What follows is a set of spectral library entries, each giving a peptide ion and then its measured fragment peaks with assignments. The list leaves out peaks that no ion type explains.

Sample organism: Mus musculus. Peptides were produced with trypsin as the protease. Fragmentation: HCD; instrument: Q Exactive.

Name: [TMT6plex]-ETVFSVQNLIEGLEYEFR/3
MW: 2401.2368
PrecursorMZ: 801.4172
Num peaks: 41
101.071 20 imm. Q
120.081 54 imm. F
136.076 9 imm. Y
158.092 13 y1-NH3
159.113 19 int. SV-CO
175.119 31 y1
187.108 12 int. SV
200.140 20 int. VQ-CO
215.139 7 int. IE-CO
228.134 33 int. VQ
230.170 16 tag ion
243.109 52 int. QN
243.134 12 int. IE
265.118 7 int. EY-CO
293.113 7 int. EY
300.155 9 int. IEG
305.161 16 y2-NH3
322.187 61 y2
331.218 7 a1
342.178 8 int. VQN
356.193 10 int. QNL
359.213 20 b1
451.230 11 y3
460.261 44 b2
531.334 13 a3
541.318 10 b3-H2O
559.330 91 b3
614.294 33 y4
678.402 10 a4
706.397 71 b4
743.336 15 y5
775.419 100 b5-H2O
793.430 73 b5
874.488 38 b6-H2O
892.498 33 b6
913.442 35 y7
1020.556 11 b7
1021.560 12 b7 13C
1042.485 24 y8
1134.599 7 b8
1155.569 13 y9
Est. probability: 99%

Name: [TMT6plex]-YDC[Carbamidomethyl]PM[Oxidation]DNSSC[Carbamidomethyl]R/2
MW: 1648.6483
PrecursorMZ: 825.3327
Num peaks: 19
158.093 11 y1-NH3
175.119 25 y1
230.170 66 tag ion
318.124 13 y2-NH3
335.148 10 y2
365.239 22 a1
393.235 20 b1
508.261 100 b2
606.231 14 y5-NH3
623.257 83 y5
640.296 21 a3
668.291 36 b3
738.283 7 y6
793.333 37 p-CH4SO²⁺
793.835 47 p-CH4SO²⁺ 13C
848.384 4 b5-CH4SO
918.375 18 y8-CH4SO
963.409 34 b6-CH4SO
1078.403 27 y9-CH4SO
Est. probability: 99%

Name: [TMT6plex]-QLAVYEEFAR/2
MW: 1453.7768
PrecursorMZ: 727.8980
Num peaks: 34
102.055 13 imm. E
112.087 7 imm. R-NH3
120.081 37 imm. F
136.076 24 imm. Y
158.092 13 y1-NH3
175.119 50 y1
191.118 7 int. FA-CO
219.113 5 int. FA
229.129 8 y2-NH3
230.170 100 tag ion
241.082 4 int. EE-H2O
246.156 6 y2
259.092 4 int. EE
265.118 5 int. YE-CO
293.113 13 int. YE
330.234 26 a1
358.229 62 b1
376.198 6 y3-NH3
393.224 22 y3
422.155 6 int. YEE
443.318 8 a2
471.313 39 b2
514.355 5 a3
522.267 17 y4
542.350 45 b3
613.423 3 a4
641.418 42 b4
804.482 13 b5
814.372 7 y6
913.440 6 y7
933.524 18 b6
984.479 13 y8
1062.565 10 b7
1097.562 14 y9
Est. probability: 99%

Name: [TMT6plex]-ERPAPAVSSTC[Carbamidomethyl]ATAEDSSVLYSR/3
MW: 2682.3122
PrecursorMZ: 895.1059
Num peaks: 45
133.043 28 imm. C(cam)
136.076 12 imm. Y
145.097 12 int. AT-CO
158.092 12 y1-NH3
173.092 16 int. AT
175.119 33 y1
230.170 25 tag ion
245.124 11 y2-NH3
262.151 17 y2
359.213 12 b1
382.218 12 b5-NH3²⁺
390.732 10 b5²⁺
408.187 12 y3-NH3
425.214 22 y3
426.250 39 b6²⁺
475.785 32 b7²⁺
498.286 14 b2-NH3
510.295 11 b8-H2O²⁺
515.315 16 b2
519.301 37 b8²⁺
538.299 28 y4
553.812 31 b9-H2O²⁺
562.817 33 b9²⁺
604.335 38 b10-H2O²⁺
613.341 25 b10²⁺
637.366 13 y5
666.378 29 b4-NH3
684.351 16 b11-H2O²⁺
693.355 36 b11²⁺
724.399 16 y6
728.874 25 b12²⁺
770.392 26 b13-H2O²⁺
779.398 16 b13²⁺
811.431 100 y7
823.499 11 a6
834.467 22 b6-NH3
851.495 18 b6
922.567 24 a7
926.457 46 y8
936.952 10 b16²⁺
950.561 19 b7
1055.501 42 y9
1126.536 36 y10
1227.583 33 y11
1298.624 18 y12
Est. probability: 90%

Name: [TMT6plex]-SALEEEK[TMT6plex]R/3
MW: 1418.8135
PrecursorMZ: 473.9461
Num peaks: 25
102.056 21 imm. E
112.087 8 imm. R-NH3
158.093 11 y1-NH3
175.119 50 y1
230.171 99 tag ion
266.692 100 y2²⁺
289.207 6 a1
317.203 19 b1
331.214 22 y3²⁺
360.247 7 a2
388.240 47 b2
395.735 25 y4²⁺
487.309 5 int. EK[TMT6plex]
501.324 35 b3
515.353 8 y2-NH3
516.799 7 y6²⁺
532.377 4 y2
552.317 4 y7²⁺
602.375 7 a4
630.367 31 b4
644.396 6 y3-NH3
731.419 7 a5
759.408 15 b5
860.461 4 a6
888.451 11 b6
Est. probability: 99%